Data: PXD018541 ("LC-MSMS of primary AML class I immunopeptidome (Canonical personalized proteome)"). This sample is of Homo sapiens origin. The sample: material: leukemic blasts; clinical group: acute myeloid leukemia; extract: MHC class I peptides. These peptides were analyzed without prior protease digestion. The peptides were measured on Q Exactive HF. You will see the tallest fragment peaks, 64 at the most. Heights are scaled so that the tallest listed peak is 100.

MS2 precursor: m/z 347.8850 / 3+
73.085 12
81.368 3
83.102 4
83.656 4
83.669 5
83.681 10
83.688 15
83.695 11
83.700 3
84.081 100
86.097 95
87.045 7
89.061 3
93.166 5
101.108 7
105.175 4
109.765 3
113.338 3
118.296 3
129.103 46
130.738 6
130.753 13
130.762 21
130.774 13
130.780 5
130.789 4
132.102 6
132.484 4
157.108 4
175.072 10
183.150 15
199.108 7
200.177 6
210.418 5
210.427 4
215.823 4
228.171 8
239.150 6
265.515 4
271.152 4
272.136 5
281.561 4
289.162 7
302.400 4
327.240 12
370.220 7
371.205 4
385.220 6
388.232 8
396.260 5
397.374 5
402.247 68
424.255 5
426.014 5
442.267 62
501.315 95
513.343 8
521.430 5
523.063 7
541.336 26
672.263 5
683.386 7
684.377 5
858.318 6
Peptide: KVVDVVRNL
Estimated probability: 99%
Not ruled out: n/a
Modifications: none
Formula: C46H84N14O13
Error: -1.0 ppm
Share of listed intensity explained: 60%
Bond coverage: 6 of 8
Protein match: Interferon-induced GTP-binding protein Mx1 (MX1, P20591)
Protein positions: 259-267
Observed mass: 1040.633 Da
Peaks accounted for:
  84.081 immonium K-17
  86.097 immonium L/I
  101.108 a1
  132.102 y1
  200.177 a2
  228.171 b2
  271.152 RN internal
  327.240 b3
  370.220 VRN internal
  385.220 y3-17
  402.247 y3
  424.255 b4-18
  442.267 b4
  501.315 y4
  513.343 a5
  541.336 b5